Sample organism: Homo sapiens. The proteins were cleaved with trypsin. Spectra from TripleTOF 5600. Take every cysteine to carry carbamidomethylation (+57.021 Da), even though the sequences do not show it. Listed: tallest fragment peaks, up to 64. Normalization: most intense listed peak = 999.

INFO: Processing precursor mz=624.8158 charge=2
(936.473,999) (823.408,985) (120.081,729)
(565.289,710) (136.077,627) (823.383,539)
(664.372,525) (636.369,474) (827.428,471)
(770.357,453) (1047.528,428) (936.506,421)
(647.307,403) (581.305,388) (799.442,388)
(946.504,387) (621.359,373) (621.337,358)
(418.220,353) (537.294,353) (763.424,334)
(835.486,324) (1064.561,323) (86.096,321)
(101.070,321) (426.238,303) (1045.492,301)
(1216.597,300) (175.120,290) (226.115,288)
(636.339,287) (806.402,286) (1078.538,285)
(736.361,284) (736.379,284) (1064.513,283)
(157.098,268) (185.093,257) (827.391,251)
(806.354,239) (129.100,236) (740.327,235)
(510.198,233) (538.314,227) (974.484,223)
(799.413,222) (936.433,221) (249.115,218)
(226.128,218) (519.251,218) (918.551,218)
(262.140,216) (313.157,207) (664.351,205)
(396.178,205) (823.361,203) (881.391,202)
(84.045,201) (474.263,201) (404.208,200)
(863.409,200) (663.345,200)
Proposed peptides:
  SPQLSDFGLER, probability 99%
Molecular formula: C54H85N15O19
Calculated monoisotopic mass: 1247.6146 Da
Bond coverage: 8 of 10
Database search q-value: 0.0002
Protein's organism: Homo sapiens
Measured neutral mass: 1247.617 Da
Order taken from the database: G8-E10
Explained peaks:
936.473,y8
120.081,Imm-F
823.383,y7
1047.528,y9-NH3
581.305,y10++
621.337,y5
86.096,Imm-L/I
101.070,Imm-Q
426.238,b4
175.120,y1
736.361,y6
157.098,a2
185.093,b2
806.354,y7-NH3
84.045,Imm-E-H2O
474.263,y4